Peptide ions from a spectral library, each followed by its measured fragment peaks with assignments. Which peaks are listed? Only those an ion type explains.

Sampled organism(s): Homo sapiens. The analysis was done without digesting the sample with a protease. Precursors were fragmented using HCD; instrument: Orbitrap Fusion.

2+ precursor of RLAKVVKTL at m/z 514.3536
84.081	96	imm K-NH3
86.097	100	imm L/I
101.107	6	imm K
132.102	8	y1
233.151	16	y2
275.696	5	b5-H2O++
361.246	6	y3
398.283	26	b7++
448.808	13	b8++
452.300	8	b4-NH3
469.327	15	b4
505.351	10	prec-H2O++
540.401	17	a5
568.396	15	b5
639.470	25	a6
667.465	26	b6
795.559	21	b7
Confidence: high

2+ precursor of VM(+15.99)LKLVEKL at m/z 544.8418
84.045	14	imm E-H2O
84.081	61	imm K-NH3
86.097	100	imm L/I
102.055	12	imm E
132.103	14	y1
183.114	16	b2-CH4SO
242.188	14	y2-H2O
247.113	22	b2
260.199	13	y2
479.297	10	b8++
495.311	8	y8++
512.846	31	prec-CH4SO++
537.381	8	b5-CH4SO
601.385	14	b5
700.448	12	b6
711.483	10	y6-H2O
729.491	9	y6
765.489	7	b7-CH4SO
829.492	11	b7
842.578	15	y7
Confidence: high